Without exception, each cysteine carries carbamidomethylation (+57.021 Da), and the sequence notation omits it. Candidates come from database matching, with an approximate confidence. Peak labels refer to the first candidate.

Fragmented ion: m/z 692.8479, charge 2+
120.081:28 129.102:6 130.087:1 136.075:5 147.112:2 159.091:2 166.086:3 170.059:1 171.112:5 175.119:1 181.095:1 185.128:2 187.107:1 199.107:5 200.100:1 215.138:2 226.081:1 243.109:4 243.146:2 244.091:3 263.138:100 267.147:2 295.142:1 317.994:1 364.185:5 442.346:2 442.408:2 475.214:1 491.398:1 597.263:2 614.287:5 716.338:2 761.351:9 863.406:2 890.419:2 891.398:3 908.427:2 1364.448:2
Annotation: 166.09 y1, 263.14 y2, 364.19 y3, 243.15 b2, 614.29 b5, 761.35 b6, 908.43 b7, 597.26 b5-NH3, 890.42 b7-H2O, 891.40 b7-NH3, 171.11 int TP-CO, 181.10 int TP-H2O, 199.11 int TP, 215.14 int IT, 226.08 int NE-H2O, 243.11 int NQ, 244.09 int NE, 267.15 int FF-CO, 295.14 int FF, 120.08 Imm-F
Potential peptides:
1. KNENQFFITPF, probability 99%
Mods: none
Mass error: -0.8 ppm
Share of listed intensity explained: 84%
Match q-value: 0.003
Protein match: Uncharacterized protein (HMPREF9195_00920, A0AA87NTH5)
Residues: 105-115
Termini: one end was not made by the enzyme

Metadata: The protein sample was treated with trypsin for digestion. Measured on Q Exactive.